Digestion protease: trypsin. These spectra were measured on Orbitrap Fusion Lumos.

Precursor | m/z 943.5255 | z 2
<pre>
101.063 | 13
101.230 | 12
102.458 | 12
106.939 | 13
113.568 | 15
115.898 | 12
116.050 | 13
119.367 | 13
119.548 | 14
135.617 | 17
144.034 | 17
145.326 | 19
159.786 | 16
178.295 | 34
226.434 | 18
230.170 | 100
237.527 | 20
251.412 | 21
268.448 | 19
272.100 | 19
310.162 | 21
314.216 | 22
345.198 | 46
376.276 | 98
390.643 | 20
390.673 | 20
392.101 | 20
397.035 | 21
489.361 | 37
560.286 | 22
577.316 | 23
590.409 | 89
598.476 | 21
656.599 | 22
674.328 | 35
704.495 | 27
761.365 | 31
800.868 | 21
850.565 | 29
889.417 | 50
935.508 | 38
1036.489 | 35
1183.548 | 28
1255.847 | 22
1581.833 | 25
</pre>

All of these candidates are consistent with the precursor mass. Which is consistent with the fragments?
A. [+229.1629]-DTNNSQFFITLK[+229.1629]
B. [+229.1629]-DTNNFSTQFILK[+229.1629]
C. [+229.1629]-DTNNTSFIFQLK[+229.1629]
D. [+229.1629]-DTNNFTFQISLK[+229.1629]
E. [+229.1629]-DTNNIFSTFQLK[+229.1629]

It's A: [+229.1629]-DTNNSQFFITLK[+229.1629]. The b and y ion matches total 11 for A, 5 for B, 5 for C, 5 for D and 5 for E.

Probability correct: 0.99
Ion assignments: 376.276 [y1], 489.361 [y2], 590.409 [y3], 850.565 [y5], 345.198 [b1], 560.286 [b3], 674.328 [b4], 761.365 [b5], 889.417 [b6], 1036.489 [b7], 1183.548 [b8], 230.170 [intact tag]